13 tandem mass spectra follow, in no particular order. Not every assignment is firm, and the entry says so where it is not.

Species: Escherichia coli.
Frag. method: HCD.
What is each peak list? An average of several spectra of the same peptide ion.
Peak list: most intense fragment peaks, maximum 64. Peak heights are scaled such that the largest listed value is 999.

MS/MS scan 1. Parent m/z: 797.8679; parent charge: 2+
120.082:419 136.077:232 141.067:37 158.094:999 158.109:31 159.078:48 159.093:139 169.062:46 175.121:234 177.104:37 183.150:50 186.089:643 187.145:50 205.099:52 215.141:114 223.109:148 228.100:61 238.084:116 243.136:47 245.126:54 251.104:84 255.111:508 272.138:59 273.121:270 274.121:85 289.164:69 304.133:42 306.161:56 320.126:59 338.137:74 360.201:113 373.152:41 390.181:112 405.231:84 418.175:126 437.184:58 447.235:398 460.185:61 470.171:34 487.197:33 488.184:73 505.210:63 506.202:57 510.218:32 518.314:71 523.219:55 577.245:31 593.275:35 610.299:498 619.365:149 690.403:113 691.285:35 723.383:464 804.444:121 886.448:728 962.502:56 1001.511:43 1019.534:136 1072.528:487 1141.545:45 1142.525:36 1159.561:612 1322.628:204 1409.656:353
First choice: [Carbamidomethyl]-GASYSWYLYSANR - very strong
PTMs: carbamidomethylation on the N-terminus
Chemical formula: C73H99N19O22
Assignments:
136.08  immonium Y
141.07  internal AS-H2O
158.09  a2
159.08  internal AS
159.09  immonium W
175.12  y1
186.09  b2
223.11  internal SY-CO
245.13  a3
251.10  internal SY
255.11  b3-H2O
272.14  y2-NH3
273.12  b3
274.12  internal SW
289.16  y2
320.13  internal SYS-H2O
338.14  internal SYS
360.20  y3
418.18  b4-H2O
437.18  internal YSW
447.24  y4
505.21  b5-H2O
523.22  b5
593.28  y5-NH3
610.30  y5
691.29  b6-H2O
723.38  y6
886.45  y7
1072.53  y8
1141.55  y9-H2O
1142.53  y9-NH3
1159.56  y9
1322.63  y10
1409.66  y11

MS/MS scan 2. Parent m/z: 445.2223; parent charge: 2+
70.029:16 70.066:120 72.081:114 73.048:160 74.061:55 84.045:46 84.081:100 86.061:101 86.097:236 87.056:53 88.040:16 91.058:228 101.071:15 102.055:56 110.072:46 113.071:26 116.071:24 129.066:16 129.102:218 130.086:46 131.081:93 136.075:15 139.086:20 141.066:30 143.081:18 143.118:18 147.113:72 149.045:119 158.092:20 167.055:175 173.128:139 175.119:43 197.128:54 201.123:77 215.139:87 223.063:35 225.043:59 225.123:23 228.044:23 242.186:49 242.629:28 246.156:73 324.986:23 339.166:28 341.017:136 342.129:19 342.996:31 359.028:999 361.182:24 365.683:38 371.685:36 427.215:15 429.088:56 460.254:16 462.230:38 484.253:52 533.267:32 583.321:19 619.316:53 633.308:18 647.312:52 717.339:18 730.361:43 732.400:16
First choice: ELNATDAR - very strong
PTMs: none
Chemical formula: C35H60N12O15
Assignments:
74.06  immonium T
84.05  immonium E-H2O
86.10  immonium L/I
87.06  immonium N
88.04  immonium D
102.06  a1
158.09  y1-NH3
175.12  y1
215.14  a2
225.12  b2-H2O
246.16  y2
339.17  b3-H2O
361.18  y3
462.23  y4
533.27  y5
647.31  y6

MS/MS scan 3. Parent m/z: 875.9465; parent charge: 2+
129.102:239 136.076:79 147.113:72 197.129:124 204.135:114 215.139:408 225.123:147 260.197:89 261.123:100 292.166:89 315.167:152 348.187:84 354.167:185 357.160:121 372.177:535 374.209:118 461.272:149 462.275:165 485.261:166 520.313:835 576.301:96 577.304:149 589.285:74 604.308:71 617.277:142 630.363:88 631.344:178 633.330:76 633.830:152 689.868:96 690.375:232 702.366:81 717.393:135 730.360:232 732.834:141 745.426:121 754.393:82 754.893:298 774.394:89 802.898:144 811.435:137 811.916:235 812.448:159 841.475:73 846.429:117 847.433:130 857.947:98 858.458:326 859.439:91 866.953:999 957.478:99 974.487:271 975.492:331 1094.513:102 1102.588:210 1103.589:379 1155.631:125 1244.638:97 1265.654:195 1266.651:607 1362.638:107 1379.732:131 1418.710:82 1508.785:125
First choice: EIEIYKQ[Deamidated]ELRDEGK - very strong
PTMs: deamidation on Q7
Chemical formula: C76H123N19O28
Assignments:
129.10  y1-H2O
136.08  immonium Y
147.11  y1
204.14  y2
215.14  a2
225.12  b2-H2O
292.17  internal YK
315.17  y3-H2O
354.17  b3-H2O
372.18  b3
485.26  b4
604.31  y5
633.83  y10²⁺
690.38  y11²⁺
717.39  y6
754.89  y12²⁺
774.39  b12²⁺
802.90  b13²⁺
811.44  y13²⁺
846.43  y7
866.95  p-H2O²⁺
957.48  y8-H2O
975.49  y8
1103.59  y9
1266.65  y10
1379.73  y11
1418.71  b11
1508.79  y12

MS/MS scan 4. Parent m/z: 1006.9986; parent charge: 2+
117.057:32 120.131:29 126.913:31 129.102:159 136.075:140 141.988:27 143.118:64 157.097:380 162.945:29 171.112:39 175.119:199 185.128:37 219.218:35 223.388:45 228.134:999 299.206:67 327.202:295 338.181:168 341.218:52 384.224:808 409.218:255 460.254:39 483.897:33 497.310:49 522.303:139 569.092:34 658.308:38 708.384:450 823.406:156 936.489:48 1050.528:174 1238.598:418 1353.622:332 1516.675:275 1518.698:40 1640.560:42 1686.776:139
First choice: [Carbamyl]-LAVGLYDGMNLDWLAYR - very strong
PTMs: carbamylation on the N-terminus
Chemical formula: C92H137N23O26S
Assignments:
129.10  a1
136.08  immonium Y
143.12  internal AV-CO
157.10  b1
171.11  internal AV
175.12  y1
185.13  internal LA
228.13  b2
299.21  a3
327.20  b3
338.18  y2
341.22  internal AVGL
384.22  b4
409.22  y3
497.31  b5
522.30  y4
708.38  y5
823.41  y6
936.49  y7
1050.53  y8
1238.60  y10
1353.62  y11
1516.68  y12
1686.78  y14

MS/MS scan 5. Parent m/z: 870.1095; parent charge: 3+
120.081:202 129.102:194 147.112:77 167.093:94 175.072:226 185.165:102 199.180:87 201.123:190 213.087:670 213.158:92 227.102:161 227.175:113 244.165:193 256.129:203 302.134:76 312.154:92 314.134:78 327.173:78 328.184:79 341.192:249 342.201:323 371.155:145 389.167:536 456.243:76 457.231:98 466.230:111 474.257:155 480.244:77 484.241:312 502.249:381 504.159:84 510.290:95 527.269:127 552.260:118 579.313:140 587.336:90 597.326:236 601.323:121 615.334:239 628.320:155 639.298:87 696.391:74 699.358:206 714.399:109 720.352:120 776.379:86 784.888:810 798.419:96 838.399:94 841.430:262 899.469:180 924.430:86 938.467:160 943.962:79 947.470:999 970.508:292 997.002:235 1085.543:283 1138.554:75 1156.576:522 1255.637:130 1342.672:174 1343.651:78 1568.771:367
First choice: SSVDILVPDLPESVADATVATW[Carboxymethyl]HK - strong
PTMs: carboxymethylation on W22
Chemical formula: C116H182N28O40
Assignments:
129.10  y1-H2O
147.11  y1
175.07  b2
256.13  b3-H2O
302.13  internal SVD
312.15  internal VPD
314.13  internal PES
328.18  internal VDI
342.20  internal DIL
371.16  b4-H2O
389.17  b4
474.26  a5
484.24  b5-H2O
502.25  b5
552.26  internal PDLPE
587.34  a6
597.33  b6-H2O
615.33  b6
639.30  internal PDLPES
696.39  b7-H2O
714.40  b7
776.38  y14-H2O²⁺
1343.65  y12

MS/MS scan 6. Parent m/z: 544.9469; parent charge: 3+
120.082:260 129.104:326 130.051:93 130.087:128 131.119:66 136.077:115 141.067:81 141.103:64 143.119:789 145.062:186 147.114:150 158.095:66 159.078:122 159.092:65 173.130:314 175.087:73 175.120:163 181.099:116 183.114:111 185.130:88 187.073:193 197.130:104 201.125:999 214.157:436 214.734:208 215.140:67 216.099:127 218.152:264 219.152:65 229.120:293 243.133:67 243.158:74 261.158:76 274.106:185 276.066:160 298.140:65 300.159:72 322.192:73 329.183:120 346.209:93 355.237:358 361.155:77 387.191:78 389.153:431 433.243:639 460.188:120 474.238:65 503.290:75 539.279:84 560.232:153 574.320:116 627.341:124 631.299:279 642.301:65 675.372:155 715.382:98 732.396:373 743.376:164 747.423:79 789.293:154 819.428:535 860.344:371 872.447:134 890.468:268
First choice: [Carbamidomethyl]-LALC[Carbamidomethyl]DIASGEISQAK - strong; LALC[Carbamidomethyl]D[Carbamidomethyl]IASGEISQAK - very weak
PTMs: carbamidomethylation on the N-terminus and carbamidomethylation on C4
Chemical formula: C68H117N19O25S
Assignments for the first candidate:
129.10  y1-H2O
130.09  y1-NH3
141.07  internal AS-H2O
143.12  a1
145.06  internal SG
147.11  y1
159.08  internal AS
185.13  internal AL
187.07  internal GE
201.13  y2-NH3
214.16  a2
215.14  internal EI-CO
216.10  internal SQ
218.15  y2
219.15  y2 isotope
229.12  internal DI
243.13  internal EI
274.11  internal SGE
276.07  internal C[Carbamidomethyl]D
300.16  internal DIA
329.18  y3-NH3
346.21  y3
355.24  b3
387.19  internal DIAS
389.15  internal LC[Carbamidomethyl]D
433.24  y4
460.19  internal ALC[Carbamidomethyl]D
539.28  p-NH3³⁺
631.30  y12-NH3²⁺
675.37  y6
715.38  a6
732.40  y7
743.38  b6
819.43  y8
872.45  y9-H2O
890.47  y9

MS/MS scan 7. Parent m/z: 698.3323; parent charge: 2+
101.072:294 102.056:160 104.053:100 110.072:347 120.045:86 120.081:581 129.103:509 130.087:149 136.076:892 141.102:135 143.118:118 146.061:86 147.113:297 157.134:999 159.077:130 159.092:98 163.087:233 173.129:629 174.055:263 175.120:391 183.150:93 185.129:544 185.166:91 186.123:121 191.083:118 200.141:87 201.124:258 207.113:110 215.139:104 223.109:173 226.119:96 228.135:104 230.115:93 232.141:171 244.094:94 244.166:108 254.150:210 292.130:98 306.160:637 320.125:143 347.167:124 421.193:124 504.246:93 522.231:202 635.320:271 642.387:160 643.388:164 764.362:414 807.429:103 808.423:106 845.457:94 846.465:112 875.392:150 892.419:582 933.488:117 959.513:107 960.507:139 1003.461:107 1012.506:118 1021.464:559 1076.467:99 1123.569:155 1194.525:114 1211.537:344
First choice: AIW[Trp->Kynurenin]EQELTDMR - very strong
PTMs: oxidation to kynurenine on W3
Chemical formula: C59H94N16O21S
Assignments:
101.07  immonium Q
102.06  immonium E
104.05  immonium M
157.13  a2
159.09  immonium W
175.12  y1
185.13  b2
306.16  y2
504.25  b4
522.23  y4
635.32  y5
764.36  y6
875.39  y7-NH3
892.42  y7
1003.46  y8-H2O
1021.46  y8
1211.54  y9

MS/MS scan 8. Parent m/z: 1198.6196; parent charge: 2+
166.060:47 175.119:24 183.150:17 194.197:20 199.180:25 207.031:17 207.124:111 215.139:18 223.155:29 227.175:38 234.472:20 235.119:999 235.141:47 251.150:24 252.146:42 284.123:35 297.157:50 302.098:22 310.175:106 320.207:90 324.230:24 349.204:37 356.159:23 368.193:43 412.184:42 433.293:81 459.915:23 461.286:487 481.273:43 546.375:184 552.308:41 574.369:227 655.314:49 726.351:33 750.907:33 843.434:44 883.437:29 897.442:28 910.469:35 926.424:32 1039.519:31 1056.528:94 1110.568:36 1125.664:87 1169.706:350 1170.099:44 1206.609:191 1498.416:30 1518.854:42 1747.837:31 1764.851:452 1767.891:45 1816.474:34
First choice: LLPHIPADQ[Deamidated]FPAQALAC[Carbamidomethyl]ELYK - weak; LLPHIPADQFPAQ[Deamidated]ALAC[Carbamidomethyl]ELYK - weak
Assignments for the first candidate:
199.18  a2
227.18  b2
284.12  internal PAD
297.16  internal PAQ
310.18  y2
324.23  b3
368.19  internal PAQA
433.29  a4
461.29  b4
481.27  internal PAQAL
546.38  a5
552.31  y4
574.37  b5
750.91  b14²⁺

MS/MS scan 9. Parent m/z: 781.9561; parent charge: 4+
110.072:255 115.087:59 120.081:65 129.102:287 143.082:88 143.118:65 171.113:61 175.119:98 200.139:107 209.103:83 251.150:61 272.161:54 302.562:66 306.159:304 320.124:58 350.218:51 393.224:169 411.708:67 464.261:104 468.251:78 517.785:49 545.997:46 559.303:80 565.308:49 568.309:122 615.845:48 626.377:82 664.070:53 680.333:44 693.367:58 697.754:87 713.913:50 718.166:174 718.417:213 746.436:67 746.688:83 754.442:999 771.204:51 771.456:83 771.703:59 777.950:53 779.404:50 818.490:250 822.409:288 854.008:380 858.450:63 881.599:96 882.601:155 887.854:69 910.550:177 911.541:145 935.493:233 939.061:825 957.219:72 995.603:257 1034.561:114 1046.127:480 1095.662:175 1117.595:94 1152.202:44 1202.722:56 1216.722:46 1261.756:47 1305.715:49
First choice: [Carbamyl]-VLHATQELVTLGLAKPILIGRPNVIEMR - very strong
PTMs: carbamylation on the N-terminus
Chemical formula: C140H242N40O38S
Assignments:
110.07  immonium H
115.09  a1
143.08  b1
143.12  internal LG-CO
171.11  internal LG
175.12  y1
200.14  internal AK
209.10  internal HA
251.15  internal LH
272.16  internal TLG
306.16  y2
393.22  b3
411.71  b7²⁺
464.26  b4
468.25  b8²⁺
517.79  b9²⁺
546.00  y14³⁺
559.30  b10-H2O²⁺
565.31  b5
568.31  b10²⁺
615.85  b11-H2O²⁺
626.38  y17³⁺
664.07  y18³⁺
693.37  b6
697.75  y19³⁺
718.17  y26⁴⁺
718.42  y26⁴⁺ isotope
746.44  y27⁴⁺
746.69  y27⁴⁺ isotope
754.44  y13²⁺
818.49  y14²⁺
822.41  b7
854.01  y15²⁺
858.45  y7
887.85  y24³⁺
910.55  y16²⁺
911.54  y25³⁺
935.49  b8
939.06  y17²⁺
957.22  y26³⁺
995.60  y18²⁺
1034.56  b9
1046.13  y19²⁺
1095.66  y20²⁺
1117.60  b10-H2O
1152.20  y21²⁺
1216.72  y22²⁺
1305.72  b12

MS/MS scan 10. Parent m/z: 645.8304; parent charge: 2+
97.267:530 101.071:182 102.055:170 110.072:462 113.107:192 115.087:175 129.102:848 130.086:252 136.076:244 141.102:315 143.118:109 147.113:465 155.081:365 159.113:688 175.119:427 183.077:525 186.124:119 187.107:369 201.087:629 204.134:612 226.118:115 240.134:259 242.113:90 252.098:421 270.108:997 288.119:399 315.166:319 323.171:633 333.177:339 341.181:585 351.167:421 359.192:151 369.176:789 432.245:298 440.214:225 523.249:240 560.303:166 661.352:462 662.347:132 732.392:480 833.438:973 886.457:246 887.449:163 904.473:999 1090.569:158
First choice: EASVATATQVQ[Deamidated]GK - very strong
PTMs: deamidation on Q11
Chemical formula: C53H91N15O22
Assignments:
101.07  immonium Q
102.06  a1
129.10  y1-H2O
130.09  y1-NH3
147.11  y1
183.08  b2-H2O
186.12  y2-H2O
187.11  y2-NH3
201.09  b2
204.13  y2
270.11  b3-H2O
288.12  b3
315.17  y3-H2O
333.18  y3
359.19  internal SVAT
369.18  b4-H2O
432.25  y4
440.21  b5-H2O
560.30  y5
661.35  y6
662.35  y6 isotope
732.39  y7
833.44  y8
886.46  y9-H2O
887.45  y9-NH3
904.47  y9
1090.57  y11

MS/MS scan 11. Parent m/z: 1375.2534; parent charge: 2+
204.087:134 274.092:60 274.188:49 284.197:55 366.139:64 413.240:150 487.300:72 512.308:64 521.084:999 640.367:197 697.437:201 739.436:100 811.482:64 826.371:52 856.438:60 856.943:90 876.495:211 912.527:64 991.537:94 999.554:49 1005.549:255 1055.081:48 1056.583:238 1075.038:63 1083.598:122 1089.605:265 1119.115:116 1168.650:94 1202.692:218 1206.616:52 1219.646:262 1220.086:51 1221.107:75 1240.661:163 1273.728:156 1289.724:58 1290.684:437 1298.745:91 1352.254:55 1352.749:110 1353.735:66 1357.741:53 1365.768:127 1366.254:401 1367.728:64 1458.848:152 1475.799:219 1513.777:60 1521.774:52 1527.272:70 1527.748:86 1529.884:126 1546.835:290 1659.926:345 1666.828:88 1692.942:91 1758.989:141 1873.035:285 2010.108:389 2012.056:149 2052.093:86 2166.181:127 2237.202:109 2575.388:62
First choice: AVLEVAGVHNVLAK[Carboxymethyl]AYGSTNPINVVR - very strong
PTMs: carboxymethylation on K14
Chemical formula: C122H201N35O37
Assignments:
274.19  y2
284.20  b3
413.24  b4
487.30  y4
512.31  b5
640.37  b7
697.44  y6
739.44  b8
811.48  y7
876.50  b9
912.53  y8
999.55  y9
1056.58  y10
1089.61  b11
1202.69  b12
1219.65  y11
1273.73  b13
1290.68  y12
1366.25  p-H2O²⁺
2575.39  b25

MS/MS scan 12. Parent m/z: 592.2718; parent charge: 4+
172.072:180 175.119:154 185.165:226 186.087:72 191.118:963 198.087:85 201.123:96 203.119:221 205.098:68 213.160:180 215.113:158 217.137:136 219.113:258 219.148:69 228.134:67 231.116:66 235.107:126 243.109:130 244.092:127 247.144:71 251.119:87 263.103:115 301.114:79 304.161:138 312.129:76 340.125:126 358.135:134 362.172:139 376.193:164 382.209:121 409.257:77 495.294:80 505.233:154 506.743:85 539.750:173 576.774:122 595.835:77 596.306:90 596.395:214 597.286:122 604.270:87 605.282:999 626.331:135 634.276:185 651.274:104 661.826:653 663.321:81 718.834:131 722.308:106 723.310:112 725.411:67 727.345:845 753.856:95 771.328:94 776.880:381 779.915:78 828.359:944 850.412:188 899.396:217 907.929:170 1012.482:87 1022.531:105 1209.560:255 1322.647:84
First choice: AFGGGADFVMLGGM[Carbamyl]LAGHEESGGR - strong
PTMs: carbamylation on M14
Chemical formula: C100H152N30O33S2
Assignments:
172.07  internal GGG
175.12  y1
186.09  internal GGA
191.12  a2
215.11  y2-NH3
219.11  b2
228.13  internal LGG
243.11  internal GGGA
244.09  internal GAD
301.11  internal GGAD
362.17  internal DFV
376.19  y4
505.23  y5
506.74  y10²⁺
634.28  y6
723.31  b8
771.33  y7
828.36  y8
899.40  y9
1012.48  y10

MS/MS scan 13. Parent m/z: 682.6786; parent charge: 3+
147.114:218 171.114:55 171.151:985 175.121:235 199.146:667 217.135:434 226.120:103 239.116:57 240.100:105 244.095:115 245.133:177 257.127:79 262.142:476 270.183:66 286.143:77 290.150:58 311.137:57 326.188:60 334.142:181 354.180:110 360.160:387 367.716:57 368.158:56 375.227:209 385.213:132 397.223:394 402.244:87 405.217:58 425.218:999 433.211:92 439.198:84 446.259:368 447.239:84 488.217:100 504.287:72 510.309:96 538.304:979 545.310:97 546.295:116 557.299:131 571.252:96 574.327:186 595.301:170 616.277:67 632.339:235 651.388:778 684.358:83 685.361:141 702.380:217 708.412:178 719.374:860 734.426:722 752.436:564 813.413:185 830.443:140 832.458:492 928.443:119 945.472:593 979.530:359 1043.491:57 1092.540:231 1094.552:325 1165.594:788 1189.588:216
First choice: [Succinyl]-GVMAALLTPFDQQQALDK - very strong
PTMs: succinylation on the N-terminus
Chemical formula: C90H144N22O30S
Assignments:
147.11  y1
262.14  y2
360.16  a3
375.23  y3
488.22  internal PFDQ
557.30  y5-NH3
574.33  y5
595.30  y10²⁺
616.28  internal PFDQQ
685.36  y6-NH3
702.38  y6
813.41  y7-NH3
830.44  y7
928.44  y8-NH3
945.47  y8
1092.54  y9
1189.59  y10